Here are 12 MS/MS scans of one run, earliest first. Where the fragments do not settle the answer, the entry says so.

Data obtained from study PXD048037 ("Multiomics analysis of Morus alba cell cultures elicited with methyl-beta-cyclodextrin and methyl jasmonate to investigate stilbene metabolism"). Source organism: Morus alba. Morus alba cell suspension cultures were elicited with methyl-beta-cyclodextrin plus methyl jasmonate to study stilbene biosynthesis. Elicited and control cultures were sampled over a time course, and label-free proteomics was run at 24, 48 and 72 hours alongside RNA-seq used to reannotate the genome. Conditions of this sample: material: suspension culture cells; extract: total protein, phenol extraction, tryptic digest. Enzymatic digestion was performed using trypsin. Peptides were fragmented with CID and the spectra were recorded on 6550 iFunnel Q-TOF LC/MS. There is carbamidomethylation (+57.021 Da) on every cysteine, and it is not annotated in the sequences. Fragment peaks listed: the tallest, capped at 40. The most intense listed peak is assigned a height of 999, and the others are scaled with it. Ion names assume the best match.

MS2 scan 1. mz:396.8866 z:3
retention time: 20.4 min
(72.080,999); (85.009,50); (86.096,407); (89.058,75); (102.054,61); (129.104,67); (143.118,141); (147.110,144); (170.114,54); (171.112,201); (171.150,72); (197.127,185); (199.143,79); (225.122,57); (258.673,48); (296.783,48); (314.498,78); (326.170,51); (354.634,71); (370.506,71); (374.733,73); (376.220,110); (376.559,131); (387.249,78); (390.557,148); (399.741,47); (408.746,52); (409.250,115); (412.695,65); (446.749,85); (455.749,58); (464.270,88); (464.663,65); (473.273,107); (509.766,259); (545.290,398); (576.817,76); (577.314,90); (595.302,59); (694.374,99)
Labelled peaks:
- y9^2, 509.77
- y10^2 +A, 545.29
- b2 +VA, 171.11
- a2, 143.12
- immonium V, 72.08
- immonium L/I, 86.10
Top candidate: VANSTHVGYIK
Confidence in the match: 0.60

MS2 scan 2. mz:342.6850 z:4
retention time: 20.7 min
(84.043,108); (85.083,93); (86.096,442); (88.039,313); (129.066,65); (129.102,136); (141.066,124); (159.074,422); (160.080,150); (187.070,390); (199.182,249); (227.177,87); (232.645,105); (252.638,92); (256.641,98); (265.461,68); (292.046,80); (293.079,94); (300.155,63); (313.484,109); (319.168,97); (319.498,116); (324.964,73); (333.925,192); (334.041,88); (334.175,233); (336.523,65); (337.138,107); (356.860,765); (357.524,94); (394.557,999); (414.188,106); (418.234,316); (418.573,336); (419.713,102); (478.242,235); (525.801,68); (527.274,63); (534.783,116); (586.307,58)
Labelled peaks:
- y4^2, 256.64
- y8^2, 478.24
- y8^3, 319.17
- y9^2 +I, 534.78
- y9^3, 356.86
- y10^3 +L, 394.56
- y11^3 +A, 418.23
- b2 +DA, 187.07
- b3 +L, 300.16
- y1-H2O, 129.10
- b8-H2O^2, 419.71
- a1, 88.04
- a2, 159.07
- internal LI-CO, 199.18
- internal LI, 227.18
- immonium L/I, 86.10
Top candidate: DALIKGEEHVEK
Confidence in the match: 0.90
Matched intensity: 64%

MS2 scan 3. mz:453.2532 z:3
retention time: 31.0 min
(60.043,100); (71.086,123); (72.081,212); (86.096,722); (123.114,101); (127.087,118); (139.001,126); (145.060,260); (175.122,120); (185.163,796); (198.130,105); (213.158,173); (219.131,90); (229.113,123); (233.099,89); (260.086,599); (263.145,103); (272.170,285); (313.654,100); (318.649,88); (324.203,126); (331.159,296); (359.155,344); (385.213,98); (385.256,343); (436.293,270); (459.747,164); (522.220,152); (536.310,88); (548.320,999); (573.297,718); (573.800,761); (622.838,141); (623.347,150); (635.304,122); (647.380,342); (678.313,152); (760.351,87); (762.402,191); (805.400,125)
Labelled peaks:
- y1 +R, 175.12
- y10^2, 573.30
- y11^2 +V, 622.84
- b2 +IV, 213.16
- a2, 185.16
- immonium V, 72.08
- immonium L/I, 86.10
- y10^2 M+1, 573.80
Top candidate: IVVELNGDNTKR
Confidence in the match: 0.90
Matched intensity: 36%

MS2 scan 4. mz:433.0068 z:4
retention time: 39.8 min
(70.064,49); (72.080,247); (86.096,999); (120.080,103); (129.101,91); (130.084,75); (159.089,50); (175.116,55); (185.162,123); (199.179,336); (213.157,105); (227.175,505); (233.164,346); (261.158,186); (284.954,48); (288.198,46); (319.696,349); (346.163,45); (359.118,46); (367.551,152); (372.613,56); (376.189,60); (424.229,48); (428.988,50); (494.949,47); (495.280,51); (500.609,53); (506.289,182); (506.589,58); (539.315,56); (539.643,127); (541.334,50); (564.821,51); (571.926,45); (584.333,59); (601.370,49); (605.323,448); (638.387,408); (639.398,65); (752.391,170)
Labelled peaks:
- y5, 601.37
- y13^3, 506.29
- y14^3 +V, 539.32
- b2 +IV, 213.16
- b10^2, 564.82
- y1-NH3, 130.08
- y5-NH3, 584.33
- a2, 185.16
- immonium P, 70.06
- immonium V, 72.08
- immonium L/I, 86.10
Top candidate: IVNKDGKPYIQVNIK
Confidence in the match: 0.60

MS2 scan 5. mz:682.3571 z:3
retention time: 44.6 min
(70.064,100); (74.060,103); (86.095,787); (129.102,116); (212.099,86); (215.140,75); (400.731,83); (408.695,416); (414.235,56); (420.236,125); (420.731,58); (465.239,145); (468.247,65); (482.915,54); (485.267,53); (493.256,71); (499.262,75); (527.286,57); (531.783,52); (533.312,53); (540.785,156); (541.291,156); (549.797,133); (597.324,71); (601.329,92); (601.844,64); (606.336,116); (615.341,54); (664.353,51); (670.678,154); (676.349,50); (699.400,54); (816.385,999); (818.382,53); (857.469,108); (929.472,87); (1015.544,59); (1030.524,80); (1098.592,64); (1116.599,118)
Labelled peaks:
- y7, 816.39
- y7^2, 408.70
- y8 +L, 929.47
- y8^2, 465.24
- y9 +T, 1030.52
- b4, 485.27
- b6 +TI, 699.40
- b7^2 +T, 400.73
- b8 +G, 857.47
- b10 +AS, 1015.54
- b11 +T, 1116.60
- b12^2 +L, 615.34
- b4-NH3, 468.25
- b8-H2O^2, 420.24
- b8-NH3^2, 420.73
- b10-H2O^2, 499.26
- b11-H2O, 1098.59
- b11-H2O^2, 549.80
- b12-H2O^2, 606.34
- precursor-H2O^3, 676.35
- internal IT, 215.14
- immonium P, 70.06
- immonium T, 74.06
- immonium L/I, 86.10
Top candidate: KQDITITGASTLPNDEVSR
Confidence in the match: 0.90
Matched intensity: 75%

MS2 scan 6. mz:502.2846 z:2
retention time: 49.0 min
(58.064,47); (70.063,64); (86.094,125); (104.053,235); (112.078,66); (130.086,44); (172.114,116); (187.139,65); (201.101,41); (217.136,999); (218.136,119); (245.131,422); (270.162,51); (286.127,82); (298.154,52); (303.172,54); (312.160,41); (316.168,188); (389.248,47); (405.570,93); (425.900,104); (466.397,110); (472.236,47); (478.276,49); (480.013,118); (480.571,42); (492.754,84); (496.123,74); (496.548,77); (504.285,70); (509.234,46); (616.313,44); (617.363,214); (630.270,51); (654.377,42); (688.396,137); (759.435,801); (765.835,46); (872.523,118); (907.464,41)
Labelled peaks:
- y3 +TIR, 389.25
- y4 +D, 504.29
- y5 +I, 617.36
- y6 +A, 688.40
- y7 +A, 759.44
- y8 +I, 872.52
- b2 +MI, 245.13
- b3 +A, 316.17
- b3-H2O, 298.15
- a2, 217.14
- immonium L/I, 86.09
- immonium M, 104.05
Top candidate: MIAAIDTIR
Confidence in the match: 0.99
Matched intensity: 65%

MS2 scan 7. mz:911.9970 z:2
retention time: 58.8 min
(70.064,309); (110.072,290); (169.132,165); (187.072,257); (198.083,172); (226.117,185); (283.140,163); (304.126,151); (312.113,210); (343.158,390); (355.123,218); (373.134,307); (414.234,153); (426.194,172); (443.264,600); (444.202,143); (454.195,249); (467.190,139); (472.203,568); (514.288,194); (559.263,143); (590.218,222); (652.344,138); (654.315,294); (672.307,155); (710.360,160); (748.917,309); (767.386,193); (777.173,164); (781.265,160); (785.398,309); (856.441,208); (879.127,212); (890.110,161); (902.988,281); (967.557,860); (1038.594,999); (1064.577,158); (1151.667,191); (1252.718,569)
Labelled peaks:
- y4, 443.26
- y10, 967.56
- y11 +A, 1038.59
- y12 +I, 1151.67
- y13 +T, 1252.72
- b2 +EG, 187.07
- b4 +GE, 373.13
- b5 +V, 472.20
- b7 +VT, 672.31
- b8 +I, 785.40
- b9 +A, 856.44
- b4-H2O, 355.12
- b5-H2O, 454.20
- b7-H2O, 654.32
- b8-H2O, 767.39
- precursor-H2O^2, 902.99
- internal PQ, 226.12
- internal GGEV, 343.16
- immonium P, 70.06
Top candidate: EGGEVVTIAPVASVAPQAK
Confidence in the match: 0.90
Matched intensity: 65%

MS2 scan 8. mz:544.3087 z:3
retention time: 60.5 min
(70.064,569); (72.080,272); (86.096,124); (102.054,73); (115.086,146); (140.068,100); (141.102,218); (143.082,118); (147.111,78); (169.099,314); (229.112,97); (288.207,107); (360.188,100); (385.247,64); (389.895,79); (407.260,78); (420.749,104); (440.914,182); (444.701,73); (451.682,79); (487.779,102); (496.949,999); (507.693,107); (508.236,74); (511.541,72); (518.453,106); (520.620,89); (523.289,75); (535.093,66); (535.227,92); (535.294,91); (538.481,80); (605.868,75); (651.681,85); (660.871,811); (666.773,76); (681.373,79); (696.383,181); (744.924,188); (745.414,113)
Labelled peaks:
- y1 +K, 147.11
- y12^2, 660.87
- y13^2 +A, 696.38
- y14^2 +P, 744.92
- y14^3, 496.95
- b2 +AA, 143.08
- a2, 115.09
- immonium P, 70.06
- immonium V, 72.08
- immonium L/I, 86.10
- immonium E, 102.05
Top candidate: AAPAPGPVMIHIVTEK
Confidence in the match: 0.90
Matched intensity: 54%

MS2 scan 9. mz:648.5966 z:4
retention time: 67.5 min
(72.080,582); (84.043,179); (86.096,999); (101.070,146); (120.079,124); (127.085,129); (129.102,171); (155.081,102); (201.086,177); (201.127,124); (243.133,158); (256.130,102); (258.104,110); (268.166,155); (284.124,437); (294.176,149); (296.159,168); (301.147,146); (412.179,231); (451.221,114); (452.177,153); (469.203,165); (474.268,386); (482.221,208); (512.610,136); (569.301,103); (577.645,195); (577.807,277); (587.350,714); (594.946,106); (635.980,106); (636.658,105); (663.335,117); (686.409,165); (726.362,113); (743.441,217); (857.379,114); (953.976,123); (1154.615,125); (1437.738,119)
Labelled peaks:
- y4, 474.27
- y5 +I, 587.35
- y5^2, 294.18
- y6 +V, 686.41
- y7 +G, 743.44
- y11, 1154.62
- y11^2, 577.81
- b2 +EA, 201.09
- b8, 857.38
- b13, 1437.74
- y11-NH3^2, 569.30
- b3-H2O, 296.16
- b5-H2O, 482.22
- internal PG-CO, 127.09
- internal PG, 155.08
- internal EI, 243.13
- internal IPG, 268.17
- internal PGE, 284.12
- internal PGEQ, 412.18
- internal PGEQG, 469.20
- immonium V, 72.08
- immonium E-H2O, 84.04
- immonium L/I, 86.10
- immonium Q, 101.07
Top candidate: EALADVEEKPEIIPGEQGVIEVAR
Confidence in the match: 0.90
Matched intensity: 75%

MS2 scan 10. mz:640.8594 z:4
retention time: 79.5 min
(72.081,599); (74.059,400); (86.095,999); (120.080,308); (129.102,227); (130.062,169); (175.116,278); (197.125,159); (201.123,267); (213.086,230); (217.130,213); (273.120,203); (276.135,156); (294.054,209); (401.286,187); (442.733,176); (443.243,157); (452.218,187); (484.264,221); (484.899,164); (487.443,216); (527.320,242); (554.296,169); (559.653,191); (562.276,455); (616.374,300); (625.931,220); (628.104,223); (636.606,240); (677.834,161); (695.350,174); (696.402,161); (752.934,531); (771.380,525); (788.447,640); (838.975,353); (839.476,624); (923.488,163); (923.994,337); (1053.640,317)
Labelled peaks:
- y1 +R, 175.12
- y3 +LL, 401.29
- y5 +TN, 616.37
- y10, 1053.64
- y10^2, 527.32
- y14^2, 752.93
- y15^2 +A, 788.45
- y16^2 +T, 838.98
- y16^3, 559.65
- b7, 771.38
- b8^2 +I, 442.73
- b18^2, 923.49
- b9-H2O^2, 484.26
- precursor-NH3^4, 636.61
- internal SL, 201.12
- internal ANS, 273.12
- immonium V, 72.08
- immonium T, 74.06
- immonium L/I, 86.10
- y16^2 M+1, 839.48
- b18^2 M+1, 923.99
Top candidate: LKEEGVDITANSLHPGAIVTNLLR
Confidence in the match: 0.90
Matched intensity: 66%

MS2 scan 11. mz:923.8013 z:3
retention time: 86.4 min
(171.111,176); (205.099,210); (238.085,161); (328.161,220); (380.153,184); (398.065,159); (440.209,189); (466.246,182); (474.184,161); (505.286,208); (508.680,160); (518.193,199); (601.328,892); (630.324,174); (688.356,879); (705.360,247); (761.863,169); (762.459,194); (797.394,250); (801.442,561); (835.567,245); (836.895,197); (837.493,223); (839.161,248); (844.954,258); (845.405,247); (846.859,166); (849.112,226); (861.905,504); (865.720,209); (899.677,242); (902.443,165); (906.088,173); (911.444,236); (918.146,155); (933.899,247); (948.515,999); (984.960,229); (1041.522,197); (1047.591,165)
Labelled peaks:
- y6, 601.33
- y7 +S, 688.36
- y8 +L, 801.44
- y9 +F, 948.52
- y10 +V, 1047.59
- b14^2, 761.86
- b15^2 +A, 797.39
- b16^2 +E, 861.91
- b17^2 +V, 911.44
- b18^2 +F, 984.96
- b19^2 +L, 1041.52
- y9-NH3^2, 466.25
- b5-H2O, 518.19
- b17-H2O^2, 902.44
- a2, 205.10
Top candidate: TMDSTSLTSDKLELAEVFLSPSGNVK
Confidence in the match: 0.90
Matched intensity: 54%

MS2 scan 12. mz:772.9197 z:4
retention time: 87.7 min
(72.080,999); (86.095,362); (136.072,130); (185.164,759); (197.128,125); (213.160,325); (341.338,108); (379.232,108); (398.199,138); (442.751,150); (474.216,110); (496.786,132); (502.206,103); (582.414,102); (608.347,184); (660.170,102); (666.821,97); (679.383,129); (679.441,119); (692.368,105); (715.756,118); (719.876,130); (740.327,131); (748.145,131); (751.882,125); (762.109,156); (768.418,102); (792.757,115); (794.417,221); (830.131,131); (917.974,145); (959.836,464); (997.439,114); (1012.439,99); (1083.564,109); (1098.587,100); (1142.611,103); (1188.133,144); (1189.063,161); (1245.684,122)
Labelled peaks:
- y6, 608.35
- y8 +GE, 794.42
- y10^2 +VV, 496.79
- y22^2, 1188.13
- y23^3 +L, 830.13
- y27^4, 719.88
- y28^4 +L, 748.15
- b2 +VL, 213.16
- b11, 1142.61
- b20^2, 1098.59
- a2, 185.16
- precursor-H2O^4, 768.42
- immonium V, 72.08
- immonium L/I, 86.10
Top candidate: VLGSEDLPIFALQDDRVVEVVGEPAGVHK
Confidence in the match: 0.90
Matched intensity: 52%